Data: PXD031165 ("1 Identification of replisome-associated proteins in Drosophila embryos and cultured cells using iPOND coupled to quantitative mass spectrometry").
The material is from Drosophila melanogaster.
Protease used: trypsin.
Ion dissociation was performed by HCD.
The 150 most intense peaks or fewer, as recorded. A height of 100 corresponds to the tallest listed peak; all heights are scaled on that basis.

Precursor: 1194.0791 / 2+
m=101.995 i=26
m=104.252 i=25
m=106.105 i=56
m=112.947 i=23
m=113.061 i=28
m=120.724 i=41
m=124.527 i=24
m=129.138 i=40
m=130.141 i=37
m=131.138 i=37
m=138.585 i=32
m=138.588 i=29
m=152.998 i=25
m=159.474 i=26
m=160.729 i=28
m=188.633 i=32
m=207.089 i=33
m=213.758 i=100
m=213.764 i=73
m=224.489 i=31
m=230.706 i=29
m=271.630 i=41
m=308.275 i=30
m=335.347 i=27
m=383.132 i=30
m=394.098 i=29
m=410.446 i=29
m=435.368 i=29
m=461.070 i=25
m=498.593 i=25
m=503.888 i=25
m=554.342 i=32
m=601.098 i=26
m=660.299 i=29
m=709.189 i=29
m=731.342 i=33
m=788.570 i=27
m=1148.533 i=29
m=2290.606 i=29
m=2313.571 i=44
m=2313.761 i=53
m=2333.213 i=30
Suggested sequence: [TMT6plex]-GDEEAPEAAEEEAEPVEK[TMT6plex]
Match confidence: low, 60%
Labelled peaks: 129.138: tag reporter, 130.141: tag reporter, 131.138: tag reporter, 660.299: b4, 731.342: b5